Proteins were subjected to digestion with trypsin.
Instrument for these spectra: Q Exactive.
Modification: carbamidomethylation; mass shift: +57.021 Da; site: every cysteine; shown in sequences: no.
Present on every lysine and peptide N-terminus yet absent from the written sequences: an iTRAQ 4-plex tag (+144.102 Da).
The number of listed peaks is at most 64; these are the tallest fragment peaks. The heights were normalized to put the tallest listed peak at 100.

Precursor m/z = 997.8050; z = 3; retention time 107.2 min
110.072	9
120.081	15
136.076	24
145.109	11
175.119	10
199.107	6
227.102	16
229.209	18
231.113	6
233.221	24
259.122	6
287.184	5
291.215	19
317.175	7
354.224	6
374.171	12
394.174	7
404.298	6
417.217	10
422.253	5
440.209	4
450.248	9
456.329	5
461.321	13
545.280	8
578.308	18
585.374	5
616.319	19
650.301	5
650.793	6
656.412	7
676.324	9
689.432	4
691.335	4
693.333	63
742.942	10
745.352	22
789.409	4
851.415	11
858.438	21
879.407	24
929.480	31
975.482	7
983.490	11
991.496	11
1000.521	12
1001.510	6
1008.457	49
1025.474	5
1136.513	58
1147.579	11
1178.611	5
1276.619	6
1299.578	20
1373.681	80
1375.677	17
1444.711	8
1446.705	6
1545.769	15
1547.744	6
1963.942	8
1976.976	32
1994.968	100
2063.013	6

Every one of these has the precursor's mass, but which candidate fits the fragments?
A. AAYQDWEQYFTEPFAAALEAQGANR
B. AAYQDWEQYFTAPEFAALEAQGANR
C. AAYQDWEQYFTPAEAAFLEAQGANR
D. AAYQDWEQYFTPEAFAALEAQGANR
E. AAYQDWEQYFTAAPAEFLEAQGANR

AAYQDWEQYFTAPEFAALEAQGANR, choice B.

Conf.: 0.99
Ion assignments: imm. F at 120.081 | imm. Y at 136.076 | tag ion at 145.109 | y(1) at 175.119 | internal PE-CO at 199.107 | internal PE at 227.102 | b(2) at 287.184 | internal PEF at 374.171 | y(4) at 417.217 | a(3) at 422.253 | b(3) at 450.248 | y(5) at 545.280 | b(4) at 578.308 | y(6) at 616.319 | b(5) at 693.333 | y(7) at 745.352 | a(6) at 851.415 | y(8) at 858.438 | b(6) at 879.407 | y(9) at 929.480 | y(10)-NH3 at 983.490 | y(10) at 1000.521 | b(7) at 1008.457 | b(8) at 1136.513 | y(11) at 1147.579 | y(12) at 1276.619 | b(9) at 1299.578 | y(13) at 1373.681 | y(14) at 1444.711 | y(15) at 1545.769